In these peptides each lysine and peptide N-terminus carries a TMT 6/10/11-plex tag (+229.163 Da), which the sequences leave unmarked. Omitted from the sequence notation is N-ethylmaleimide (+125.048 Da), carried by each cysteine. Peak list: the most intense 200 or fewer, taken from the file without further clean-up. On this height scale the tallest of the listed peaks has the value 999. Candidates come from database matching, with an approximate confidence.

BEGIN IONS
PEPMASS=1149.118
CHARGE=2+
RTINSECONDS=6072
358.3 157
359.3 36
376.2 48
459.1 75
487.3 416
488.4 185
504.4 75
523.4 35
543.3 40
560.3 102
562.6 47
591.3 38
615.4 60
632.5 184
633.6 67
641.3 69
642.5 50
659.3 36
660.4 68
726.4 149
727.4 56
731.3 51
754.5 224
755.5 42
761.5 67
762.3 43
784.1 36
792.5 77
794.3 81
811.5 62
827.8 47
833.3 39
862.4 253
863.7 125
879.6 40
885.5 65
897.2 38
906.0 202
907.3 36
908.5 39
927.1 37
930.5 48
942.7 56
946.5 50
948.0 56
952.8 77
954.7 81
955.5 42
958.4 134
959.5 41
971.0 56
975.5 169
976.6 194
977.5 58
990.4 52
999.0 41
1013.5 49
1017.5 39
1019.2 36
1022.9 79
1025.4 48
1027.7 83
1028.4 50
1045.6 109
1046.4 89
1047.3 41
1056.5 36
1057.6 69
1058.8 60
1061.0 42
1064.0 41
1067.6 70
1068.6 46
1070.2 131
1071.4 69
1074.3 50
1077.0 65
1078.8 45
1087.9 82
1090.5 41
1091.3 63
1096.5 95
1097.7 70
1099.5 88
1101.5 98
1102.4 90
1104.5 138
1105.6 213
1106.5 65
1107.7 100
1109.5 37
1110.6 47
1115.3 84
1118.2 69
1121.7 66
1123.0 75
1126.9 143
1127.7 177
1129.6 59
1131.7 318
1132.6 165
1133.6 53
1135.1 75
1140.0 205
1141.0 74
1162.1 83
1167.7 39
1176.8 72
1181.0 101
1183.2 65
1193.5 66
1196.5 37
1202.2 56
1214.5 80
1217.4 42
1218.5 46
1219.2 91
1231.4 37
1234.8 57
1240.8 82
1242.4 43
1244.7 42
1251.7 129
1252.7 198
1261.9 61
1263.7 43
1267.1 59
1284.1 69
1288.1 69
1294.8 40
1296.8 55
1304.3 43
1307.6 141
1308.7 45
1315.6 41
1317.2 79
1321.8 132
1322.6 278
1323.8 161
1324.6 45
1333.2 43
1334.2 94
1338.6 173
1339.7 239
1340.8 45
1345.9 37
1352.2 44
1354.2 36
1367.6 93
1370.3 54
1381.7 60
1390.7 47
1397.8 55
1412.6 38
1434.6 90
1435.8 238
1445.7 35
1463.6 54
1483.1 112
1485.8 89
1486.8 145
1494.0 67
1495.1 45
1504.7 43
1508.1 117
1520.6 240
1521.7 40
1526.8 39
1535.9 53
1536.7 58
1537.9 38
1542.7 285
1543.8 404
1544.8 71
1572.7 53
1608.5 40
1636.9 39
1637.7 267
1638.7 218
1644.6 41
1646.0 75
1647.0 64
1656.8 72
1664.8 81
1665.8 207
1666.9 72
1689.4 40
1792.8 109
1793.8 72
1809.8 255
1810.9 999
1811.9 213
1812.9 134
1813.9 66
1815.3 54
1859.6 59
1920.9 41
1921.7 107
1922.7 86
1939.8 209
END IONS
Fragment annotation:
376.2: y(1)
504.4: y(2)
632.5: y(3)
761.5: y(4)
862.4: y(5)
975.5: y(6)
1104.5: y(7)
1251.7: y(8)
1338.6: y(9)
1485.8: y(10)
1542.7: y(11)
1809.8: y(14)
487.3: b(2)
641.3: b(4)
754.5: b(5)
811.5: b(6)
958.4: b(7)
1045.6: b(8)
1434.6: b(11)
1535.9: b(12)
1664.8: b(13)
1792.8: b(14)
615.4: y(3)-NH3
794.3: b(6)-NH3
1028.4: b(8)-NH3
726.4: a(5)
930.5: a(7)
358.3: b(1) or y(1)-H2O
1321.8: b(10) or y(9)-NH3
488.4: b(2) isotope
633.6: y(3) isotope
755.5: b(5) isotope
762.3: y(4) isotope
959.5: b(7) isotope
1536.7: b(12) isotope
1793.8: b(14) isotope
Suggested sequence: QEPGLGFSFELTEQQK picked at isotope +1, probability 0.25; QEPGLGFSFELTEQ(deam)QK, probability 0.10

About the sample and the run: Sampled organism(s): Mus musculus. The proteins were cleaved with trypsin. The instrument in this experiment was LTQ Orbitrap Velos; ions were fragmented by CID. Expect fragment mass errors of up to 0.5 m/z.